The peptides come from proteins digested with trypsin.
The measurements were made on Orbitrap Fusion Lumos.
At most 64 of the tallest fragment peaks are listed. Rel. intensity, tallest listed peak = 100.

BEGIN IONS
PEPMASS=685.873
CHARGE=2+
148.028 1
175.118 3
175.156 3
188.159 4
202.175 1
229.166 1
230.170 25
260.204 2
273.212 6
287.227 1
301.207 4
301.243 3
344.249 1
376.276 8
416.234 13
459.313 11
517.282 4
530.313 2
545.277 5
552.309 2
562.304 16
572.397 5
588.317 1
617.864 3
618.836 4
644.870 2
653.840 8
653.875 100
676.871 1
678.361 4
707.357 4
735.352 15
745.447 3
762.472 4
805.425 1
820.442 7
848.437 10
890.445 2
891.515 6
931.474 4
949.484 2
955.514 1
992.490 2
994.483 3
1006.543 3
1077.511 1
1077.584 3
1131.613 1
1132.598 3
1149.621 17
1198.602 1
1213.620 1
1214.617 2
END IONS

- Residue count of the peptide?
  The peptide has 7 residues.

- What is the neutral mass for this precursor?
  The neutral mass is 1369.731 Da, from (m/z − 1.00728) × 2.

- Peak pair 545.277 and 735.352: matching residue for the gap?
  The gap equals 190.075 and corresponds to tryptophan (W) with oxidation to kynurenine, which has a residue mass of 190.074.

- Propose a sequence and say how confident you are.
  1. [+229.1629]-ADEW[+3.9949]LM[+15.9949]K[+229.1629], fairly confident, 90%

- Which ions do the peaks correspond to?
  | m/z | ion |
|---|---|
| 376.276 | y1 |
| 955.514 | y5 |
| 301.207 | b1 |
| 416.234 | b2 |
| 545.277 | b3 |
| 735.352 | b4 |
| 848.437 | b5 |
| 459.313 | y2-CH4SO |
| 572.397 | y3-CH4SO |
| 762.472 | y4-CH4SO |
| 891.515 | y5-CH4SO |
| 1006.543 | y6-CH4SO |
| 931.474 | b6-CH4SO |
| 273.212 | a1 |
| 517.282 | a3 |
| 707.357 | a4 |
| 820.442 | a5 |
| 653.875 | precursor-CH4SO++ |
| 676.871 | precursor-H2O++ |
| 230.170 | cleaved tag |

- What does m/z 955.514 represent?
  m/z 955.514 is labelled y5, which refers to the last 5 residues (EWLMK), charge 1+.

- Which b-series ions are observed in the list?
  b1, b2, b3, b4 and b5.

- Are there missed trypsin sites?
  No site was missed.

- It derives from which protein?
  Myosin-10 (Myh10, Q61879), residues 588 to 594; number of other genes with the same peptide: 1.